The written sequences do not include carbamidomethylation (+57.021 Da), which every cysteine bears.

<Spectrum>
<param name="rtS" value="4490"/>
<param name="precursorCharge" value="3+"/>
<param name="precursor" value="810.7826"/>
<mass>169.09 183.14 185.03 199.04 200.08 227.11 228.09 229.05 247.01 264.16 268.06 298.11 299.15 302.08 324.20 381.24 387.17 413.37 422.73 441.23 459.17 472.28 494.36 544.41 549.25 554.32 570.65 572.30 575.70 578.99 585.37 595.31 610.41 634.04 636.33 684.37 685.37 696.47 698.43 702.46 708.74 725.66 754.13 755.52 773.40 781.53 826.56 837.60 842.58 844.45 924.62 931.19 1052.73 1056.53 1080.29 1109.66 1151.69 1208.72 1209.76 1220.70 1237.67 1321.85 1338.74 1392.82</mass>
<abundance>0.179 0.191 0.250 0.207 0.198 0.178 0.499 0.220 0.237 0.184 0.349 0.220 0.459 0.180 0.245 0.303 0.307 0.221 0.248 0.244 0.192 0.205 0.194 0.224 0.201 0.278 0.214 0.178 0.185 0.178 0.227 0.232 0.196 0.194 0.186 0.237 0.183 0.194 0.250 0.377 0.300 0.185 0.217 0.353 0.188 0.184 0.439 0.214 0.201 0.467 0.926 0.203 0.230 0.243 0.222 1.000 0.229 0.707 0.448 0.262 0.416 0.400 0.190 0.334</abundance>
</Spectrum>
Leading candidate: QYSPLLAAFTTQGQSELTLLLK(+8)
Probability correct: 99%
Formula: C105[13C]6H180N24[15N]2O34
Theoretical neutral mass: 2429.3297 Da
Precursor error: -1.5 ppm
Bonds covered: 15 of 21
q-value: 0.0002
Protein: eIF5-mimic protein 2 (BZW1, Q7L1Q6)
Residues: 323-344
Precursor neutral mass: 2429.326 Da
Interpreted peaks: y2 at 268.06, y3 at 381.24, y4 at 494.36, y5 at 595.31, y6 at 708.74, y7 at 837.60, y8 at 924.62, y9 at 1052.73, y10 at 1109.66, y11 at 1237.67, y12 at 1338.74, y21++ at 1151.69, b6 at 702.46, b7 at 773.40, b8 at 844.45, b12 at 1321.85, b14++ at 754.13, y11-NH3 at 1220.70, y11-H2O++ at 610.41, b4-NH3 at 459.17, b5-NH3 at 572.30, b6-H2O at 684.37, a2 at 264.16

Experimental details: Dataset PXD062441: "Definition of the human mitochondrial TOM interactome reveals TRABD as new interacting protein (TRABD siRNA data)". The sample is from Homo sapiens. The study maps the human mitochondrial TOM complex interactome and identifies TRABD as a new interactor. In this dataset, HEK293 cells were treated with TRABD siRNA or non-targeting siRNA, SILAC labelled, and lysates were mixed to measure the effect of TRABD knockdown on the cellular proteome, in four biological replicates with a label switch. The protease used was trypsin. Spectra were acquired by HCD fragmentation; the instrument was Orbitrap Ascend. Fragment m/z values are accurate only to about 0.5.